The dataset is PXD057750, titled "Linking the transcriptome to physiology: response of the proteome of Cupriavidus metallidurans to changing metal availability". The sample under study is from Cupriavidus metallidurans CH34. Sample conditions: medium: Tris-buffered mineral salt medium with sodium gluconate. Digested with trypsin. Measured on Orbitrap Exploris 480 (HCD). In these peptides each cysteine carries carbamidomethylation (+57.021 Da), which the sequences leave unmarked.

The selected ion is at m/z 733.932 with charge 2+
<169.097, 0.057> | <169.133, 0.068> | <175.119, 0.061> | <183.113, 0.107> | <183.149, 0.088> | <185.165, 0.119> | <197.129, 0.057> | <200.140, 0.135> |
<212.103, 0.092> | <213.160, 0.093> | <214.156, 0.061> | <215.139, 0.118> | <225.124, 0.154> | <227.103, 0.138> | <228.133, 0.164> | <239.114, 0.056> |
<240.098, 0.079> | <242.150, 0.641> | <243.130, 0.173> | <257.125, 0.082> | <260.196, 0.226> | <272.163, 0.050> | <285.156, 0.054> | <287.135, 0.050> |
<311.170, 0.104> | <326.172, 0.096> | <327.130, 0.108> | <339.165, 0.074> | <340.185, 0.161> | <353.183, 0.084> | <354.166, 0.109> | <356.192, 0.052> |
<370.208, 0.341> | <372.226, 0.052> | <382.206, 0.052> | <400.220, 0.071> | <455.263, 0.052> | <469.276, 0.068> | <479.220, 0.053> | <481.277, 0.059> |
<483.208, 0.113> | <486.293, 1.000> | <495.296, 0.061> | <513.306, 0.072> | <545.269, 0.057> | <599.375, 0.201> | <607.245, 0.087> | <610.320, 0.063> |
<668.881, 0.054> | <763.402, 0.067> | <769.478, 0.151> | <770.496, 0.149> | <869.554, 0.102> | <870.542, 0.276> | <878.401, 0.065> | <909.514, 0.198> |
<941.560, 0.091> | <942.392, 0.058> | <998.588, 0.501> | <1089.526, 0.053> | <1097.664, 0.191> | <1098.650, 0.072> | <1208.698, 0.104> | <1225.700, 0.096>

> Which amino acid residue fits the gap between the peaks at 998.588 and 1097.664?
The residue mass of valine (V) is 99.068, which matches the gap of 99.076.

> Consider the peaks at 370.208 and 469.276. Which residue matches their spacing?
The difference is 99.068, which corresponds to valine (V), residue mass 99.068.

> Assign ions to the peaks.
ion	m/z
y2	260.196
y4	486.293
y5	599.375
y7	769.478
y8	870.542
y9	941.560
y10	998.588
y11	1097.664
y12	1225.700
b2	242.150
b3	370.208
b4	469.276
y12-NH3	1208.698
y13-NH3^2+	668.881
b2-NH3	225.124
b3-NH3	353.183
a2	214.156
int QV-CO	200.140
int PE	227.103
int QV	228.133
int QQ	257.125
int TGL	272.163
int QVG	285.156
int GATG	287.135
int LPE	340.185
int QQV	356.192

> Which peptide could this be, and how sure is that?
LQQVGATGLLPEIK
Confidence: near certain, 99%
Competing matches: none

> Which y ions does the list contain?
y2, y4, y5, y7, y8, y9, y10, y11 and y12.